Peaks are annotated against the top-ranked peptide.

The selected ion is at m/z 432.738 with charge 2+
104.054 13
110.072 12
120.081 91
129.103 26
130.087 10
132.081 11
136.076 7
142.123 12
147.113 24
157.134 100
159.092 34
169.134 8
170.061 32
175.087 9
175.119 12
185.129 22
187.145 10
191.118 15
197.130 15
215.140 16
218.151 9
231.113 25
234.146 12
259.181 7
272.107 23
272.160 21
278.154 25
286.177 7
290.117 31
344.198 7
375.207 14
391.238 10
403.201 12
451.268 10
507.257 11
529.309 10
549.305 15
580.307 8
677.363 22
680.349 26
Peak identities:
y1	147.113
y2	278.154
y3	391.238
y5	549.305
y6	680.349
b2	185.129
b4	403.201
y1-18	129.103
y1-17	130.087
a2	157.134
a4	375.207
internal-MSA-18	272.107
internal-SAL	272.160
internal-MSA	290.117
imm M	104.054
Top candidate: AIMSALMK (firm, 99%)
Formula: C37H69N9O10S2
Calculated monoisotopic mass: 863.4609 Da
Bonds covered: 6 of 7
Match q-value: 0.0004
Protein: Transcription factor iws-1 (iws-1, Q870S2)
Taxon: Neurospora crassa
Residues whose order the peaks leave open: A1-I2

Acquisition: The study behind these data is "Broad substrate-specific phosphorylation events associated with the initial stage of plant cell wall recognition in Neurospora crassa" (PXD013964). The sample analysed here came from Neurospora crassa. The sample: strain: FGSC 2489; genotype: wild type; medium: Vogel's salts, pre-grown on 2% sucrose; treatment: cellobiose; dose: 0.5%; time: 2 minute. Protease: trypsin. The instrument in this experiment was Q Exactive.